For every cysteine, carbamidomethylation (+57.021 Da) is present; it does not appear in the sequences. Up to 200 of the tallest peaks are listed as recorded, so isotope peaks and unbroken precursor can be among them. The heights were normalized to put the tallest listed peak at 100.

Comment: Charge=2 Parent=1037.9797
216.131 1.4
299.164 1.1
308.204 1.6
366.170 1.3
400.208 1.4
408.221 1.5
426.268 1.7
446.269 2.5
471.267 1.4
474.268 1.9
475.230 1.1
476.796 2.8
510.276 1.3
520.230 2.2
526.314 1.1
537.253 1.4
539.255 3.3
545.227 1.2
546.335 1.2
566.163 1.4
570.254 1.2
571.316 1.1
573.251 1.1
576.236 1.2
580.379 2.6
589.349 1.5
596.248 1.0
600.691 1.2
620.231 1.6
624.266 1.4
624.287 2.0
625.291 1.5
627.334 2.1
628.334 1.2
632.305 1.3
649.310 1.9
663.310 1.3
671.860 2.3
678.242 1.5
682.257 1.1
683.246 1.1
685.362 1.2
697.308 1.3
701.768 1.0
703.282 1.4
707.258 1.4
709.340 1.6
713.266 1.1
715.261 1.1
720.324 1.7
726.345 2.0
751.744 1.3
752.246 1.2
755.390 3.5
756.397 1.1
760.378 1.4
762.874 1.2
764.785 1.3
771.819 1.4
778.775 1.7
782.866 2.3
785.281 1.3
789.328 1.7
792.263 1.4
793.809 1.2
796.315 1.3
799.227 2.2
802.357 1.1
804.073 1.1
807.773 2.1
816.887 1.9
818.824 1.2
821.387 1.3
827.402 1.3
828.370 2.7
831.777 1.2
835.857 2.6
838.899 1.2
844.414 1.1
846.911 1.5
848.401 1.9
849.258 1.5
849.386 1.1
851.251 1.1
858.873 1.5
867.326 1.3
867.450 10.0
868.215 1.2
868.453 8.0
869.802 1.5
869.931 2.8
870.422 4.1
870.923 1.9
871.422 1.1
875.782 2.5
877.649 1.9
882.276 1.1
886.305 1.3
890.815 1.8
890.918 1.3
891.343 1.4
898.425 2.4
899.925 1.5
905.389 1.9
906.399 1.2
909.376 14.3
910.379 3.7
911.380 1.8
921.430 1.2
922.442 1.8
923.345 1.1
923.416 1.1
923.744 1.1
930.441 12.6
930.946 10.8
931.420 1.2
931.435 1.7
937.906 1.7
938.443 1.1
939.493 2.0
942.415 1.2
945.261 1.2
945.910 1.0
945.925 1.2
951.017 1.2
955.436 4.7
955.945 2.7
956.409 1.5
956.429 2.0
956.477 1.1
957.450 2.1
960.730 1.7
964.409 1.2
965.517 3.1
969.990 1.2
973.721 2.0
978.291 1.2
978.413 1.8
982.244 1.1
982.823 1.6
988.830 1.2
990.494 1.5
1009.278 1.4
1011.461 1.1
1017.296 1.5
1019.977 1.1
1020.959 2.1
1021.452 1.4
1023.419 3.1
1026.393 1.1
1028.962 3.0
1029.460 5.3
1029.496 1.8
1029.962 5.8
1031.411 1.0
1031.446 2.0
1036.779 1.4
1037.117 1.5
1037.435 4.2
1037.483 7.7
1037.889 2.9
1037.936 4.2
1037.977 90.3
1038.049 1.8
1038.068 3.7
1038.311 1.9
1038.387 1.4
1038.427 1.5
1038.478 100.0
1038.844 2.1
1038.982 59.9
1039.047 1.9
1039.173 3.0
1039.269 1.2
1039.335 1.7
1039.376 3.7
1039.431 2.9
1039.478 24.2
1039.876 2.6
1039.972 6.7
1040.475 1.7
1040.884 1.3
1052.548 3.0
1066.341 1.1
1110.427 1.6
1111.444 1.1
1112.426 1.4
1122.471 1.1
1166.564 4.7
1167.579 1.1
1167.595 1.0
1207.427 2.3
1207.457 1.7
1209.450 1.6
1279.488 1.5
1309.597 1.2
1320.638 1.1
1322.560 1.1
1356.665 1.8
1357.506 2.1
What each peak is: 474.268 -> b10-18^2+, 624.266 -> y6, 632.305 -> b13^2+, 726.345 -> b15^2+, 755.390 -> b8, 756.397 -> b8 isotope, 869.931 -> b18^2+, 870.422 -> b18^2+ isotope, 870.923 -> b18^2+ 2nd isotope, 871.422 -> b18^2+ 3rd isotope, 891.343 -> y9-18, 898.425 -> b19^2+, 909.376 -> y9, 910.379 -> y9 isotope, 911.380 -> y9 2nd isotope, 921.430 -> y19-18^2+, 930.441 -> y19^2+, 930.946 -> y19^2+ isotope, 931.435 -> y19^2+ 2nd isotope, 955.436 -> b20^2+, 955.945 -> b20^2+ isotope, 965.517 -> b10, 1023.419 -> y10, 1028.962 -> parent-18^2+, 1029.460 -> parent-17^2+, 1029.962 -> parent-17^2+ isotope, 1037.977 -> parent^2+, 1052.548 -> b11, 1110.427 -> y11, 1111.444 -> y11 isotope, 1166.564 -> b12, 1167.579 -> b12 isotope, 1320.638 -> b14
First choice: SQPSAGRAPISNPGMSEAGNF
Posterior probability: 0.99
Theoretical neutral mass: 2073.9538 Da | Bond coverage: 11 of 20 | Protein match: Replication protein A 32 kDa subunit (RPA2, P15927) | Location: 174-194 | Species: Homo sapiens | Residues whose order the peaks leave open: S1-Q2, P3-A8, P9-I10, S16-A18

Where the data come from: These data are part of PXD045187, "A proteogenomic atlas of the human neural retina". Organism: Homo sapiens. Sample conditions: material: neural retina; clinical group: healthy (no visual impairment). Protease used: chymotrypsin. Data acquired on timsTOF Pro 2.